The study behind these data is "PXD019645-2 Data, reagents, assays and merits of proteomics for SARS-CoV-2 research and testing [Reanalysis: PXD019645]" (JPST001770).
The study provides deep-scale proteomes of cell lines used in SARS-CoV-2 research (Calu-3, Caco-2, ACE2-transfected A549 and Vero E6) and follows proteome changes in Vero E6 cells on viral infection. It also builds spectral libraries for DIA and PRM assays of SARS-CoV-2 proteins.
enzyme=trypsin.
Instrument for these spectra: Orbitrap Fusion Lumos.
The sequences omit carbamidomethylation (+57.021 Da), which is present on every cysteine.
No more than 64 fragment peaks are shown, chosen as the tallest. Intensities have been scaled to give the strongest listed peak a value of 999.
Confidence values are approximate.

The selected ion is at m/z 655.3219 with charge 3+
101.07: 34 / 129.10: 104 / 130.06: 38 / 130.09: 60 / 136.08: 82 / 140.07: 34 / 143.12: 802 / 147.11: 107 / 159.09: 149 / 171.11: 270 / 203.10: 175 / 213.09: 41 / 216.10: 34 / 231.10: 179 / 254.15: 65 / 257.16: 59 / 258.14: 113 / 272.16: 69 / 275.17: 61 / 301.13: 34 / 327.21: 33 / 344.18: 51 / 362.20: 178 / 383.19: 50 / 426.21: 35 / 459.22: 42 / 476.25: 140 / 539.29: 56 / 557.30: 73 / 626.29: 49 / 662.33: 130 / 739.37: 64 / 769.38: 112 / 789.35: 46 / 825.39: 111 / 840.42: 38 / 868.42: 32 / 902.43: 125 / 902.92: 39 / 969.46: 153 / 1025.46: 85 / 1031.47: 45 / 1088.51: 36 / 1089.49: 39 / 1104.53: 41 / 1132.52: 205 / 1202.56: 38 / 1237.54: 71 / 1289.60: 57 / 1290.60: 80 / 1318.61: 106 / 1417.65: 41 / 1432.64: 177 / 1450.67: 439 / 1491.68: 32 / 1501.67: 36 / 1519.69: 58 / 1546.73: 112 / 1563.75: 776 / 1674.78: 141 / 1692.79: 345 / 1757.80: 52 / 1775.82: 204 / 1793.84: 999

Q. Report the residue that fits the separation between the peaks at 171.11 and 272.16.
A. The residue mass of threonine (T) is 101.05, which matches the gap of 101.05.

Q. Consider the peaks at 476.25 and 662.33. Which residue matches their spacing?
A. Gap 186.08: tryptophan (W), residue mass 186.08.

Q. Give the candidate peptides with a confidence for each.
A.
1. AVTELGRPDAEYWNSQK [near certain]

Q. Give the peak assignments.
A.
| m/z | ion |
|---|---|
| 147.11 | y1+ |
| 275.17 | y2+ |
| 362.20 | y3+ |
| 476.25 | y4+ |
| 662.33 | y5+ |
| 825.39 | y6+ |
| 1025.46 | y8+ |
| 1237.54 | y10+ |
| 1450.67 | y12+ |
| 1563.75 | y13+ |
| 1692.79 | y14+ |
| 1793.84 | y15+ |
| 171.11 | b2+ |
| 272.16 | b3+ |
| 129.10 | y1-H2O+ |
| 130.09 | y1-NH3+ |
| 257.16 | y2-H2O+ |
| 258.14 | y2-NH3+ |
| 459.22 | y4-NH3+ |
| 1546.73 | y13-NH3+ |
| 1674.78 | y14-H2O+ |
| 1775.82 | y15-H2O+ |
| 254.15 | b3-H2O+ |
| 383.19 | b4-H2O+ |
| 143.12 | a2+ |
| 203.10 | int TE-CO |
| 213.09 | int PD |
| 216.10 | int SQ |
| 231.10 | int TE |
| 301.13 | int WN |
| 327.21 | int LGR |
| 344.18 | int TEL |
| 426.21 | int GRPD |
| 101.07 | imm. Q |
| 136.08 | imm. Y |
| 159.09 | imm. W |

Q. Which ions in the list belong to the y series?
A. y1, y2, y3, y4, y5, y6, y8, y10, y12, y13, y14 and y15.

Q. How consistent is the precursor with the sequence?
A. theoretical_mz=655.3218; error=+0.2 ppm.